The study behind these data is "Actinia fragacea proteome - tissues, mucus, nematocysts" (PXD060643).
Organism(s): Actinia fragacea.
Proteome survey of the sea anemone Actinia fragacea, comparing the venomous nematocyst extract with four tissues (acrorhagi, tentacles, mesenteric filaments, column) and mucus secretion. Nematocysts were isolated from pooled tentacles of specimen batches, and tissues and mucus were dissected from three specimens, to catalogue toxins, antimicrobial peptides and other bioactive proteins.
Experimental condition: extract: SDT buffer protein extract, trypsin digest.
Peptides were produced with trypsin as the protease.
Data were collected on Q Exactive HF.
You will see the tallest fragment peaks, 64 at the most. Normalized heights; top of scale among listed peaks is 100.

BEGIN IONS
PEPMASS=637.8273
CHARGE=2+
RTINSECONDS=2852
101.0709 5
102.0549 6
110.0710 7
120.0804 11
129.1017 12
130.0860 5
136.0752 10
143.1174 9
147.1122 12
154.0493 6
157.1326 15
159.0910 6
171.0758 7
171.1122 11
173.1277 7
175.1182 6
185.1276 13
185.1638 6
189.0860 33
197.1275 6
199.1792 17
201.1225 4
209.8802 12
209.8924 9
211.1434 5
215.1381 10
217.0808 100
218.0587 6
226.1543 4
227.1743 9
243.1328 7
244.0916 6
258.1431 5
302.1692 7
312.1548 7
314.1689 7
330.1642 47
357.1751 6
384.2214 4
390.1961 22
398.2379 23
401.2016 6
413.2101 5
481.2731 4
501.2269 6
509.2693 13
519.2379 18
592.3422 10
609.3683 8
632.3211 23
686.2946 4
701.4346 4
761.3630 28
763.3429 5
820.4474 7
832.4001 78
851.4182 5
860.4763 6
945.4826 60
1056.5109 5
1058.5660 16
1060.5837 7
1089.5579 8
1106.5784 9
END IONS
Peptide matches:
- SEILAELENEK (prob. 99%)
Formula: C54H91N13O22
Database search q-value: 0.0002
Protein: Major antigen-like (LOC116302483, A0A6P8IMP2)
Protein positions: 533-543
Neutral mass: 1273.640 Da
Order taken from the database: S1-E2, N9-E10
Interpreted peaks:
mz,ion
147.11,y1
390.20,y3
519.24,y4
632.32,y5
761.36,y6
832.40,y7
945.48,y8
1058.57,y9
217.08,b2
330.16,b3
129.10,y1-H2O
130.09,y1-NH3
258.14,y2-H2O
501.23,y4-H2O
312.15,b3-H2O
189.09,a2
302.17,a3
157.13,int(LA-CO)
185.13,int(LA)
199.18,int(IL-CO)
215.14,int(EI-CO)
227.17,int(IL)
243.13,int(EI)
244.09,int(EN)
314.17,int(LAE)
357.18,int(LEN)
102.05,imm(E)